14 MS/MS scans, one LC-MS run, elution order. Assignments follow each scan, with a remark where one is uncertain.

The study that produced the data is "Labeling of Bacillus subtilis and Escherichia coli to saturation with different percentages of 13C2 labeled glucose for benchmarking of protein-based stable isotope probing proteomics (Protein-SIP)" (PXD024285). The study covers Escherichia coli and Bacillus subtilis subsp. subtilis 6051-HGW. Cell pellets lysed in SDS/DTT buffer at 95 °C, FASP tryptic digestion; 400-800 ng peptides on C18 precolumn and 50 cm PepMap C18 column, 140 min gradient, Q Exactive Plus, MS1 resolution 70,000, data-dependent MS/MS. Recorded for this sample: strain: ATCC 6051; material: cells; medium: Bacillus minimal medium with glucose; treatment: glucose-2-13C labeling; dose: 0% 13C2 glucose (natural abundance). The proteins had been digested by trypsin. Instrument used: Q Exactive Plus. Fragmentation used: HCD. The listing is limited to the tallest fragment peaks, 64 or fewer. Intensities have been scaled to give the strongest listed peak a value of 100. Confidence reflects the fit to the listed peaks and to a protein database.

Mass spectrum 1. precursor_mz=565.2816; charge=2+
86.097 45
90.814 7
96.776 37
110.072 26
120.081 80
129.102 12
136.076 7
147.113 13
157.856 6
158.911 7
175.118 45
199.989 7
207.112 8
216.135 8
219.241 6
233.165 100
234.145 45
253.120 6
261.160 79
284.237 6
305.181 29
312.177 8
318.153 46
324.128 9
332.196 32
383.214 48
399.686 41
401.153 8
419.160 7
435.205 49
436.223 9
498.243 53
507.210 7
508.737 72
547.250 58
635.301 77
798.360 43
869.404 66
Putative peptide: LFAYHDAHR [0.99]
Monoisotopic mass: 1128.5465 Da
Residues the ladder does not order: none
Annotated peaks:
233.17 → a2
120.08 → F immonium
261.16 → b2
635.30 → y5
508.74 → y8++
869.40 → y7
498.24 → y4
435.21 → y7++
383.21 → y3
318.15 → y5++
175.12 → y1
86.10 → L/I immonium
798.36 → y6
399.69 → y6++
332.20 → b3
110.07 → H immonium
324.13 → internal HDA
312.18 → y2
136.08 → Y immonium

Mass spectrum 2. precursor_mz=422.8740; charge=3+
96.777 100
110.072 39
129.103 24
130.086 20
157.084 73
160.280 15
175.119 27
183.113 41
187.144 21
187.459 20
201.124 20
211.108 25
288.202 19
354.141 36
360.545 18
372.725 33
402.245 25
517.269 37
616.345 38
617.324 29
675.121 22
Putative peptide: HTDPAEVDNIR [0.99]
Monoisotopic mass: 1265.6000 Da
Residues the ladder does not order: H1-D3, P4-E6
Annotated peaks:
110.07 → H immonium
616.35 → y5
517.27 → y4
354.14 → b3
175.12 → y1
402.25 → y3
288.20 → y2

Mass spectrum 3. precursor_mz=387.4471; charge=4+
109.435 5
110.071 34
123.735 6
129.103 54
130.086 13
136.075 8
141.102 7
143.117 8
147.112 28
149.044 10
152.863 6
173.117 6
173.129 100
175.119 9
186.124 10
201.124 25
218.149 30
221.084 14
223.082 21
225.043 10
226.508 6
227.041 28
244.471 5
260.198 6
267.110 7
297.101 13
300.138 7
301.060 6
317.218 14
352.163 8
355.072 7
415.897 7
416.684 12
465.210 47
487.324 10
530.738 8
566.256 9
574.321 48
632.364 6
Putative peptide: HEIEGHEPMAVVAK [0.99]
Monoisotopic mass: 1545.7610 Da
Residues the ladder does not order: H1-E2, I3-G5, A10-V11
Annotated peaks:
129.10 → y1-H2O
465.21 → b8++
110.07 → H immonium
218.15 → y2
147.11 → y1
201.12 → y2-NH3
317.22 → y3
130.09 → y1-NH3
416.68 → b7++
487.32 → y5
566.26 → b5
352.16 → b6++
530.74 → b9++
267.11 → b2
300.14 → internal PMA

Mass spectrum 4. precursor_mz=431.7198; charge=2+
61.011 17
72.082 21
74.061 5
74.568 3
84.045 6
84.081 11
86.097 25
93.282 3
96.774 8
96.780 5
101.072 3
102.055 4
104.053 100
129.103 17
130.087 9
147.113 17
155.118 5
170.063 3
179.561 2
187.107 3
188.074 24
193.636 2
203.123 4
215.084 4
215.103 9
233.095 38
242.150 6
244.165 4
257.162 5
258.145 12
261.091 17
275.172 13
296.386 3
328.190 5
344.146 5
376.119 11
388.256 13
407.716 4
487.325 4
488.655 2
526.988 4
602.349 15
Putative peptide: MEDVLQK [0.99]
Monoisotopic mass: 861.4266 Da
Residues the ladder does not order: M1-E2
Annotated peaks:
104.05 → M immonium
233.10 → a2
86.10 → L/I immonium
72.08 → V immonium
147.11 → y1
129.10 → y1-H2O
261.09 → b2
602.35 → y5
388.26 → y3
275.17 → y2
258.15 → y2-NH3
376.12 → b3
84.08 → K-NH3 immonium
215.10 → internal DV
130.09 → y1-NH3
242.15 → internal LQ
84.05 → E-H2O immonium
328.19 → internal DVL
344.15 → internal EDV
257.16 → y2-H2O
487.33 → y4
244.17 → y4++
102.06 → E immonium
101.07 → Q immonium
187.11 → internal DV-CO

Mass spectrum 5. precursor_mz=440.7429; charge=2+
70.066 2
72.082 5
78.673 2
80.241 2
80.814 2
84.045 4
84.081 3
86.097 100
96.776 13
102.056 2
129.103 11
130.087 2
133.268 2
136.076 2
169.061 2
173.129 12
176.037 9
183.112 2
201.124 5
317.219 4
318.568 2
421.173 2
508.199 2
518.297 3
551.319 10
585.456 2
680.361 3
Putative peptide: LSEAYGIK [0.90]
Monoisotopic mass: 879.4702 Da
Residues the ladder does not order: L1-S2, A4-Y5, G6-K8
Annotated peaks:
86.10 → L/I immonium
173.13 → a2
129.10 → y1-H2O
551.32 → y5
201.12 → b2
317.22 → y3
84.05 → E-H2O immonium
680.36 → y6
84.08 → K-NH3 immonium
183.11 → b2-H2O
421.17 → internal EAYG
130.09 → y1-NH3
136.08 → Y immonium
102.06 → E immonium

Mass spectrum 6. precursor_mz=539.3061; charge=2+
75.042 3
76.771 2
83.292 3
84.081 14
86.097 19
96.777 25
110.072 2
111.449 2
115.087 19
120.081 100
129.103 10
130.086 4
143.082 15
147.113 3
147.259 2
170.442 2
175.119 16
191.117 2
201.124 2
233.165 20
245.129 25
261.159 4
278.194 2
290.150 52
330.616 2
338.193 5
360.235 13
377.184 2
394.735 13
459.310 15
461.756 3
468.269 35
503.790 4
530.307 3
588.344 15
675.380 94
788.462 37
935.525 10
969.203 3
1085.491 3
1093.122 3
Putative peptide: AAFLSEVGKR [0.99]
Monoisotopic mass: 1076.5978 Da
Residues the ladder does not order: E6-V7, G8-K9
Annotated peaks:
120.08 → F immonium
675.38 → y6
290.15 → b3
788.46 → y7
468.27 → y8++
233.17 → internal FL-CO
86.10 → L/I immonium
115.09 → a2
175.12 → y1
143.08 → b2
588.34 → y5
84.08 → K-NH3 immonium
394.74 → y7++
360.24 → y3
935.53 → y8
338.19 → y6++
503.79 → y9++
261.16 → internal FL
201.12 → internal LS

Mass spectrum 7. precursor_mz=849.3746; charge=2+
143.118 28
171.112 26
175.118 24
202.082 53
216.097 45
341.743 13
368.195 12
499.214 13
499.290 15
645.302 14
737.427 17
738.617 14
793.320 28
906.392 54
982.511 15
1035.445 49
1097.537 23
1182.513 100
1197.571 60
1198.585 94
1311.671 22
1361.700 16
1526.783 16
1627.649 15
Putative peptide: SNSNLFEINC[Carbamidomethyl]NEEK [0.90]
Monoisotopic mass: 1696.7363 Da
Residues the ladder does not order: S1-N2, S3-L5, N9-K14
Annotated peaks:
1182.51 → y9
906.39 → y7
202.08 → b2
1035.45 → y8
793.32 → y6
645.30 → b6-H2O
499.21 → b5-NH3

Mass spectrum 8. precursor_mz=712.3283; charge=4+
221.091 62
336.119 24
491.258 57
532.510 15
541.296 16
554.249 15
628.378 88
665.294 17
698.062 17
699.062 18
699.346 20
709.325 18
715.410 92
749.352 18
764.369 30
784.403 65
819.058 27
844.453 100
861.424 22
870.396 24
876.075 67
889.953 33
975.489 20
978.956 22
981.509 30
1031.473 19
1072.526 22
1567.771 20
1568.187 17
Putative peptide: GYGDYFGHSTGHGLGMEVHESPGLSVR [0.90]
Monoisotopic mass: 2845.2878 Da
Residues the ladder does not order: G1-Y2, G3-Y5, G7-H8, S9-H12, G13-L14, G15-V18, P22-R27
Annotated peaks:
844.45 → y8
715.41 → y7
628.38 → y6
876.08 → y25+++
784.40 → y15++
221.09 → b2
491.26 → y9++
764.37 → y22+++
981.51 → y9
336.12 → internal YGD
1072.53 → y21++
699.35 → y13++
1567.77 → y15
975.49 → y19++

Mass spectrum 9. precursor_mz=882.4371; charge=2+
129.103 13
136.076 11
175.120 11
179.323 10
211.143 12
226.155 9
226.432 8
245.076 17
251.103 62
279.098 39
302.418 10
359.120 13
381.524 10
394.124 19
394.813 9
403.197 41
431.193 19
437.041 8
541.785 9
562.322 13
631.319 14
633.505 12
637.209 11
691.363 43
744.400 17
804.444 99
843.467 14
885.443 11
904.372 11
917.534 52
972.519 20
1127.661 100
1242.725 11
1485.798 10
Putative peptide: DYDENPLIIESGTGIK [0.90]
Monoisotopic mass: 1762.8625 Da
Residues the ladder does not order: D1-Y2, E4-N5, P6-L7, S11-K16
Annotated peaks:
1127.66 → y11
804.44 → y8
251.10 → a2
917.53 → y9
691.36 → y7
279.10 → b2
394.12 → b3
245.08 → internal DE
562.32 → y6
359.12 → internal DEN
129.10 → y1-H2O
211.14 → internal PL
637.21 → b5
136.08 → Y immonium
1485.80 → y14

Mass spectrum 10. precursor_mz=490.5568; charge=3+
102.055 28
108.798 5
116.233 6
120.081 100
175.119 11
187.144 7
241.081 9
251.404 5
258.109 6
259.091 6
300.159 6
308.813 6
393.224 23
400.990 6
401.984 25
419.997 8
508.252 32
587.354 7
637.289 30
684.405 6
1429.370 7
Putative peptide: EGLEQEFEDAFR [0.90]
Monoisotopic mass: 1468.6470 Da
Residues the ladder does not order: E1-L3, E4-F7, A10-F11
Annotated peaks:
120.08 → F immonium
508.25 → y4
637.29 → y5
102.06 → a1
393.22 → y3
175.12 → y1
300.16 → b3
258.11 → internal EQ

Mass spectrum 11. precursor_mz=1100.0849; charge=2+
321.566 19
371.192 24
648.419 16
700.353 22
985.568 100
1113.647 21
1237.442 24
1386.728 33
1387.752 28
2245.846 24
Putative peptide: AGIEITDIC[Carbamidomethyl]LQPLAAGSAALSK [0.60]; or another sequence or form [0.40]
Annotated peaks:
985.57 → y11
1386.73 → y14
371.19 → b4
700.35 → b7

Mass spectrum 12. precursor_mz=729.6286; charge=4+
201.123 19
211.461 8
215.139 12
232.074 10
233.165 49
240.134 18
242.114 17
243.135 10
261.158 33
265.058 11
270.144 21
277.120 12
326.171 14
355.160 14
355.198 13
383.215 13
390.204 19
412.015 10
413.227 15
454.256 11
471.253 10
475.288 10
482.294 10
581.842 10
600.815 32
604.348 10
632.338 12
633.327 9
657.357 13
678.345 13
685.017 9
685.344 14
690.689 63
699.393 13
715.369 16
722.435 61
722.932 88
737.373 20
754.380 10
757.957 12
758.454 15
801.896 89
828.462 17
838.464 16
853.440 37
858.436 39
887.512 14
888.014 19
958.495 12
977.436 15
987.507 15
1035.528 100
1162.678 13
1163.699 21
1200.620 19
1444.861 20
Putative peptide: LFELETIPGSLIEC[Carbamidomethyl]IAEGDKFVAHAR [0.90]
Monoisotopic mass: 2914.4899 Da
Residues the ladder does not order: L1-F2, L4-E5, T6-I7, P8-G9, S10-L11, A16-V22, H24-R26
Annotated peaks:
1035.53 → y19++
801.90 → y14++
690.69 → y19+++
233.17 → a2
858.44 → y15++
261.16 → b2
600.82 → y11++
737.37 → y13++
201.12 → internal SL
390.20 → b3
1200.62 → y11
828.46 → b7-H2O
242.11 → internal PGS
715.37 → b6-H2O
383.22 → y3
355.20 → internal IPGS
657.36 → y12++
277.12 → internal FE
215.14 → internal TI
958.50 → y17++
632.34 → b5
454.26 → y4
243.14 → internal EL

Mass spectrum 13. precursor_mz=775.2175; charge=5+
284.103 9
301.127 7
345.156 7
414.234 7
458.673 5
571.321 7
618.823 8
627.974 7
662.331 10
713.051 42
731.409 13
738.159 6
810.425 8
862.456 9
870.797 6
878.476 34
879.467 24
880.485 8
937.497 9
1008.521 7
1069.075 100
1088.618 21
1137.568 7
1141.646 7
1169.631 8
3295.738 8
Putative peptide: ADKVVFAFPLWNFTVPAVLHTYVDYLSRAGVTFK [0.60]; or another sequence or form [0.40]
Annotated peaks:
1069.08 → y19++
713.05 → y19+++
878.48 → b8
1088.62 → b10
731.41 → b7
810.43 → y14++
414.23 → b4
301.13 → internal WN
571.32 → y10++
1141.65 → y10

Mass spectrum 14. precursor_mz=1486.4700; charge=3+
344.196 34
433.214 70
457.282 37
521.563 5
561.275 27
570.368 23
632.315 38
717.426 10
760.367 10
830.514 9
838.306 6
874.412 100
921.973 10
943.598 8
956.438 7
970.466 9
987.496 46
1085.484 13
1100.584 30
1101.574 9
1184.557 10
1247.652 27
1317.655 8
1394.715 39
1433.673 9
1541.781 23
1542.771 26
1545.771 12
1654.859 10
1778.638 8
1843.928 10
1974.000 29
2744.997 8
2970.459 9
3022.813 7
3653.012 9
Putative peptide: VEPAQETSGWVTFLTTIIPFVIIFILFFFLLNQAQGGGSR [0.90]
Monoisotopic mass: 4456.3875 Da
Residues the ladder does not order: V1-W10, T12-L14, T15-I18, P19-I25, G36-R40
Annotated peaks:
874.41 → y9
433.21 → y5
987.50 → y10
1394.72 → y13
632.32 → y7
457.28 → internal IPFV
344.20 → internal PFV
1100.58 → y11
1974.00 → b18
561.28 → y6
1247.65 → y12
1541.78 → y14
570.37 → internal PFVII
1085.48 → b10
1545.77 → b14
760.37 → y8
1654.86 → y15
1843.93 → b17-NH3
1184.56 → b11
970.47 → y10-NH3